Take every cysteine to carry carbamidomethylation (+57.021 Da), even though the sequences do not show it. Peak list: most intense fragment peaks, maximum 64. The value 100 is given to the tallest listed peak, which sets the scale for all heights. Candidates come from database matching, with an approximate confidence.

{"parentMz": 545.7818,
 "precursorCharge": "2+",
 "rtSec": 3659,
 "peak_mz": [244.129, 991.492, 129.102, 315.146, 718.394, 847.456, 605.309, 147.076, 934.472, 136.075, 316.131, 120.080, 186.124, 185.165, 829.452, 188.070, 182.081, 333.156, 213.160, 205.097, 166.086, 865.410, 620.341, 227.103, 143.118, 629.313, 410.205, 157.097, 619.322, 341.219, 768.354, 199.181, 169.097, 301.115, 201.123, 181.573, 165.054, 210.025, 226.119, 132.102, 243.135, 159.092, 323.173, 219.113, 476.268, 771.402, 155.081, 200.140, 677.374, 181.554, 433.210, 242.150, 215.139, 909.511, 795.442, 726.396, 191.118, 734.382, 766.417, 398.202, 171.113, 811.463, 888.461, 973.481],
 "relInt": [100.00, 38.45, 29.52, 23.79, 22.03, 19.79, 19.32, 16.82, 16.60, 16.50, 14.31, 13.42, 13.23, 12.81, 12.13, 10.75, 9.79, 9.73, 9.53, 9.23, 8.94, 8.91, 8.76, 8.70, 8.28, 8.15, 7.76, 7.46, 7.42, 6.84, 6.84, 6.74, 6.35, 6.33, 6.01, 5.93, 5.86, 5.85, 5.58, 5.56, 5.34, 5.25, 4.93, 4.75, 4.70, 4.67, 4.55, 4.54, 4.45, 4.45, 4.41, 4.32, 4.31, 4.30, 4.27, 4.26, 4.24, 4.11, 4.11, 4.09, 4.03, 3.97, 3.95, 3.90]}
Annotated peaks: [(129.10, "a2"), (132.10, "y1"), (157.10, "b2"), (171.11, "y2-H2O"), (226.12, "b3-H2O"), (244.13, "b3"), (476.27, "y4"), (605.31, "y5"), (718.39, "y6"), (771.40, "b7"), (934.47, "y8"), (973.48, "y9-H2O"), (991.49, "y9")]
Best hit: VGSEIERMGL
Estimated confidence: very strong, 99%
Chemical formula: C45H79N13O16S | Monoisotopic mass: 1089.5488 Da | Precursor mass error: +0.2 ppm | Observed mass: 1089.549 Da | Cleavage: one end was not made by the enzyme | Residues whose order the peaks leave open: M8-G9

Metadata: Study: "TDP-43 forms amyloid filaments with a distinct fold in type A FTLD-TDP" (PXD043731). The sample comes from Homo sapiens. Protease: chymotrypsin. Mass spectrometer: Orbitrap Eclipse. Fragmentation method: HCD.